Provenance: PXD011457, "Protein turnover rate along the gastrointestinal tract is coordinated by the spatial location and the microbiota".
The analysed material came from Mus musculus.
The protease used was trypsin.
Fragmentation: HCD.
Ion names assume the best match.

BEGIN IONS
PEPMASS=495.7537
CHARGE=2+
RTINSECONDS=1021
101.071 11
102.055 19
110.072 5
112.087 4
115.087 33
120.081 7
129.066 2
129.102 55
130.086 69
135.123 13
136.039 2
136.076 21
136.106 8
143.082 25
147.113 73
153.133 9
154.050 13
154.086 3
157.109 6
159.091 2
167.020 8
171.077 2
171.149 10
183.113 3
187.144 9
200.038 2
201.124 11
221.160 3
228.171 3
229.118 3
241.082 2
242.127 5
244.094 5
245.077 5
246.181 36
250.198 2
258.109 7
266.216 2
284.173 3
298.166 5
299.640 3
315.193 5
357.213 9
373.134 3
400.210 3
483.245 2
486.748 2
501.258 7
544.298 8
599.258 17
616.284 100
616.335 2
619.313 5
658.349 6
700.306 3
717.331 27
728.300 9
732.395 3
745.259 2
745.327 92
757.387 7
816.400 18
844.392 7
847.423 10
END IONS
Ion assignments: 102.055 E immonium, 112.087 R-NH3 immonium, 129.102 y1-H2O, 130.086 y1-NH3, 147.113 y1, 159.091 W immonium, 201.124 int. EV-CO, 228.171 y2-H2O, 229.118 int. EV, 242.127 b4-H2O^2+, 245.077 int. DE, 246.181 y2, 299.640 b5-H2O^2+, 315.193 a2, 357.213 y3-H2O, 400.210 b3, 483.245 b4-H2O, 486.748 parent-H2O^2+, 501.258 b4, 599.258 b5-NH3, 616.284 b5, 717.331 a6, 728.300 b6-NH3, 745.327 b6, 816.400 a7, 844.392 b7
Best candidate: RWGTDEVK - 0.99
Modified residues: none
Formula: C43H67N13O14
Monoisotopic mass: 989.4930 Da
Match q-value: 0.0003
Species: Mus musculus
Measured neutral mass: 989.493 Da
Order not fixed by the main ion series: R1-G3